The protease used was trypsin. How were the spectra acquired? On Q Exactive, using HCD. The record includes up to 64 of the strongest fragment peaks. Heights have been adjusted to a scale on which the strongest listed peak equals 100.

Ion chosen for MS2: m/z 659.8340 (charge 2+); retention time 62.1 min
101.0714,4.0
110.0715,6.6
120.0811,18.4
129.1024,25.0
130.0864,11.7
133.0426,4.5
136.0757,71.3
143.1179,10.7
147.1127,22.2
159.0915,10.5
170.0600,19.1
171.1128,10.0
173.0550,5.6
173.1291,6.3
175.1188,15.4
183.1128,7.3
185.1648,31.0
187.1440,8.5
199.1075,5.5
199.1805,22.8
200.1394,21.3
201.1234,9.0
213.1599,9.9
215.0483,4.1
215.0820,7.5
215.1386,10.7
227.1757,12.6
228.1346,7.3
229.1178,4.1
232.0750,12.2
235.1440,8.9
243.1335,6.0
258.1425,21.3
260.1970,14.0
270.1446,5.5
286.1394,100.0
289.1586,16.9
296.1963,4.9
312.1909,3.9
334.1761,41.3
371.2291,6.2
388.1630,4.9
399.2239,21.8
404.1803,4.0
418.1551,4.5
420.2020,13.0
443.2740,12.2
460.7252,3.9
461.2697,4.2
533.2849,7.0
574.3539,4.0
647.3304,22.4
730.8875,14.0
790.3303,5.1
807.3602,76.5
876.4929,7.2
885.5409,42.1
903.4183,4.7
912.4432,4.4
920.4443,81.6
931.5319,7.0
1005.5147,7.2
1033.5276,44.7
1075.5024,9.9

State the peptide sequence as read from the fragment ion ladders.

Given a precursor m/z of 659.8340 and a charge of 2+, the neutral mass equals 1317.653 Da.

From the C-terminus, the y series, with water plus one proton (19.018) as its origin:
y1 175.1188: +156.1010 = R
y2 289.1586: +114.0398 = N
y3 420.2020: +131.0434 = M
y4 533.2849: +113.0829 = L/I
y5 647.3304: +114.0455 = N
y6 807.3602: +160.0298 = C(+57.02)
y7 920.4443: +113.0841 = L/I
y8 1033.5276: +113.0833 = L/I
What is left from the last y ion to MH+: 285.13 = possibly E + R, or V + W

With a proton (1.007) as the starting point, the b ladder from the N-terminus reads:
b2 173.0550: +172.0477 = possibly D + G
b3 286.1394: +113.0844 = L/I
b4 399.2239: +113.0845 = L/I

Combined: [172.0477 Da]LLLC[+57.0215]NLMNR. These steps give only the mass of each gap. L is written for L/I.

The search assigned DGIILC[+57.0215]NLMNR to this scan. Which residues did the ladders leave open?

DG accounts for the 172.0477 gap (calc. 172.048).
Total: 1317.653 Da calculated, 1317.653 Da from the precursor.

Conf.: confident
Peak assignments: y1 at 175.1188, y2 at 289.1586, y3 at 420.2020, y4 at 533.2849, y5 at 647.3304, y6 at 807.3602, y6²⁺ at 404.1803, y7 at 920.4443, y7²⁺ at 460.7252, y8 at 1033.5276, b2 at 173.0550, b3 at 286.1394, b4 at 399.2239, y6-NH3 at 790.3303, y7-NH3 at 903.4183, a3 at 258.1425, a4 at 371.2291, int II-CO at 199.1805, int NL-CO at 200.1394, int II at 227.1757, int NL at 228.1346, int LC[+57.0215]N at 388.1630, imm C(cam) at 133.0426
Probably co-isolated: GLYVPTIINSIK (2+, m/z 659.39): y1 at 147.1127, b2 at 171.1128, y2 at 260.1970, b3 at 334.1761, y4 at 461.2697, y5 at 574.3539, y8 at 885.5409